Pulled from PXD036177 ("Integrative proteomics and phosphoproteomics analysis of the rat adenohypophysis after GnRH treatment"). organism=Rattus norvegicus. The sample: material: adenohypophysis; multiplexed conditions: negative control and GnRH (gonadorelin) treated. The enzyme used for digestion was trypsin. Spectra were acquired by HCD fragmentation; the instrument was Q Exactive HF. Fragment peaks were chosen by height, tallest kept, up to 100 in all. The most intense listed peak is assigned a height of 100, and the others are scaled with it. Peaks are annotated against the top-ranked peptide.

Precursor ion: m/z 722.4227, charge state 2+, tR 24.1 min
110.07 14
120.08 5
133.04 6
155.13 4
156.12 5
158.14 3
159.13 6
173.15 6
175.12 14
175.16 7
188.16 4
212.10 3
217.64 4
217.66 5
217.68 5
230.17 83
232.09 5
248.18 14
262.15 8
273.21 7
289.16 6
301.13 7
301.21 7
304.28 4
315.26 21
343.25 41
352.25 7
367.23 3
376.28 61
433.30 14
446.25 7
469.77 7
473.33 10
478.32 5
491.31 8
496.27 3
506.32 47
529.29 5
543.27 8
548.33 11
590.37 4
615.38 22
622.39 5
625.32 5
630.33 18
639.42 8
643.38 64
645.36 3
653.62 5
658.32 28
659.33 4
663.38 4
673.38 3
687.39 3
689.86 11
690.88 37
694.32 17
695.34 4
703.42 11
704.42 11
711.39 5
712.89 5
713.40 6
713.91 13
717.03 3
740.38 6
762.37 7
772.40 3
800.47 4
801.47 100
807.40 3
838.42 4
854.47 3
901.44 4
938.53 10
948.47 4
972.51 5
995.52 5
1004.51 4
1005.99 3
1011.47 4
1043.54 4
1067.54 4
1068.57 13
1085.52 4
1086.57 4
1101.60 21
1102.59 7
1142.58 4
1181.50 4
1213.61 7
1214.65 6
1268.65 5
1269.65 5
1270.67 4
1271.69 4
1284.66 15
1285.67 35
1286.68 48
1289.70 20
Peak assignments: [(110.07, "H immonium"), (230.17, "intact tag"), (315.26, "a1"), (343.25, "b1"), (376.28, "y1"), (469.77, "y6(2+)"), (478.32, "a2"), (491.31, "y2"), (506.32, "b2"), (590.37, "y3"), (615.38, "a3"), (643.38, "b3"), (687.39, "y4-NH3"), (704.42, "y4"), (713.91, "prec-NH3(2+)"), (801.47, "y5"), (854.47, "b5"), (938.53, "y6"), (1068.57, "b7"), (1101.60, "y7")]
Proposed peptide: [+229.1629]-IYHPNVDK[+229.1629]
Certainty: very high, 99%
Mods: a TMT 6/10/11-plex tag on the N-terminus and a TMT 6/10/11-plex tag on K8
Mass error: +1.5 ppm
Intensity explained: 47%
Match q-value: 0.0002
Precursor neutral mass: 1442.831 Da
Order taken from the database: none